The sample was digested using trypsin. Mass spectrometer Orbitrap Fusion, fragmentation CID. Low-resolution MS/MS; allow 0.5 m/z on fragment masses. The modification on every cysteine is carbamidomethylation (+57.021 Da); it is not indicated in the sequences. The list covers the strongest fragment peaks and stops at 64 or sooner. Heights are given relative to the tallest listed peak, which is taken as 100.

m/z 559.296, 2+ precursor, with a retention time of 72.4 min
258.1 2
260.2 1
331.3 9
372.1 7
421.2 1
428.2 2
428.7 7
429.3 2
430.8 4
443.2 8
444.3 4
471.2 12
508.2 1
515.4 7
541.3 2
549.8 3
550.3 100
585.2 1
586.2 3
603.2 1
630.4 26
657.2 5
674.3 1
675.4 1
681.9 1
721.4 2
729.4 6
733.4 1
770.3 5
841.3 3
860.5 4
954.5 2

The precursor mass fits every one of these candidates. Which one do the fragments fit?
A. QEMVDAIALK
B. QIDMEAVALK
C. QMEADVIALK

Answer: A
b and y ions that find a matching peak: 11 for A, 4 for B and 6 for C.

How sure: 99%
Fragment annotation:
mz,ion
260.2,y2
331.3,y3
444.3,y4
515.4,y5
630.4,y6
729.4,y7
860.5,y8
430.8,y8++
258.1,b2
603.2,b5
674.3,b6
372.1,b3-NH3
471.2,b4-NH3
586.2,b5-NH3
657.2,b6-NH3
770.3,b7-NH3
954.5,b9-NH3
550.3,precursor-H2O++